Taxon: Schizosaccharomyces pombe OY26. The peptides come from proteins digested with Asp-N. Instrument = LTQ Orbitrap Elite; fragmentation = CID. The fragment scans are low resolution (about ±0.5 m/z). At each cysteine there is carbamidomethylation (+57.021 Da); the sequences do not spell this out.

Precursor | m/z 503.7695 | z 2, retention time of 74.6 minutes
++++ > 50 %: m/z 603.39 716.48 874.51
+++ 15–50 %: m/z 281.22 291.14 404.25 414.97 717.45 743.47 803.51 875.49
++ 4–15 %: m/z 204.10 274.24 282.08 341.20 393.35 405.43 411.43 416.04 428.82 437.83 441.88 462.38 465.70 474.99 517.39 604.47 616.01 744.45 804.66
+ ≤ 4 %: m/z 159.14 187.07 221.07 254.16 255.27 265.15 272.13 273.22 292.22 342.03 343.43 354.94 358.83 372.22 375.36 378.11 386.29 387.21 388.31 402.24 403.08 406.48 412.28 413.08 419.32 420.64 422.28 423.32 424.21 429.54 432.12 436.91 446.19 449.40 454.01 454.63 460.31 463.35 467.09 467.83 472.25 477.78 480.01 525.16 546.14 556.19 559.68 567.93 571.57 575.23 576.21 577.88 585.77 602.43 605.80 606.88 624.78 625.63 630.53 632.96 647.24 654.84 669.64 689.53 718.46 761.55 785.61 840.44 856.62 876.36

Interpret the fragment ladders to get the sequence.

The neutral mass is 1005.524 Da for the 2+ precursor at m/z 503.7695.

From a start of water plus a proton (19.018), the y ions read from the C-terminal end:
y2 204.10: +185.08 = a gap (could be A + N, or G + K/Q, in either order)
y3 291.14: +87.04 = S
y4 404.25: +113.11 = L/I
y5 517.39: +113.14 = L/I
From: last y ion; to: whole peptide (MH+); difference: 489.14 = an unassigned stretch

From the N-terminus, the b series, with one proton (1.007) as its origin:
b2 272.13: +271.12 = a gap (could be D + R, in either order)
b3 419.32: +147.19 = F
b5 603.39: +184.07 = a gap (could be A + L/I, or P + S, in either order)
b6 716.48: +113.09 = L/I
b7 803.51: +87.03 = S
b8 874.51: +71.00 = A
How far from the last b ion to MH+ minus water? 114.01 = N

Between the cleavages of b 419.32 and y 517.39, by the precursor mass: 70.83 = A

From these steps alone: [271.12 Da]FALLSAN. Mass does not tell L from I, so L stands for either.

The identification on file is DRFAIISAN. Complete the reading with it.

The gap of 271.12 is DR, calculated 271.128.
Whole peptide: calculated 1005.524 Da, measured 1005.524.

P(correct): 0.99
Fragment matches: 187.07 y2-NH3, 204.10 y2, 255.27 b2-NH3, 272.13 b2, 274.24 y3-NH3, 291.14 y3, 386.29 y4-H2O, 387.21 y4-NH3, 402.24 b3-NH3, 404.25 y4, 405.43 y4+i, 419.32 b3, 428.82 b8-H2O^2, 472.25 b4-H2O, 517.39 y5, 603.39 b5, 604.47 b5+i, 716.48 b6, 803.51 b7, 804.66 b7+i, 874.51 b8, 875.49 b8+i